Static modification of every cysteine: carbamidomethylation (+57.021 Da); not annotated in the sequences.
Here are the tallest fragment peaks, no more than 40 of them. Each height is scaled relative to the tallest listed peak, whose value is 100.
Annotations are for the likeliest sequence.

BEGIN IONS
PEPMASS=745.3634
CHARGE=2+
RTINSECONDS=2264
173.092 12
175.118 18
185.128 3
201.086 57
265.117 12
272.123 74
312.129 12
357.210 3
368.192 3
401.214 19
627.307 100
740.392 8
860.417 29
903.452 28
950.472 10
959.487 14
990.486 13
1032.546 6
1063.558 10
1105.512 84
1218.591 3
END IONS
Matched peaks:
| m/z | ion |
|---|---|
| 175.118 | y1+ |
| 401.214 | y3+ |
| 627.307 | y5+ |
| 740.392 | y6+ |
| 903.452 | y7+ |
| 990.486 | y8+ |
| 1105.512 | y9+ |
| 1218.591 | y10+ |
| 201.086 | b2+ |
| 272.123 | b3+ |
| 173.092 | a2+ |
| 185.128 | AL internal |
Proposed sequence: AEALDSYIPEPER
Assignment confidence: near certain, 99%
Modified residues: none
Molecular formula: C65H100N16O24
Calculated mass: 1488.7096 Da
Bonds covered: 9 of 12
Measured neutral mass: 1488.712 Da
Specificity: one end was not made by the enzyme
Residues the ladder does not order: A1-E2, P9-E10, P11-E12

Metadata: Digestion: trypsin. Instrument | Q Exactive HF.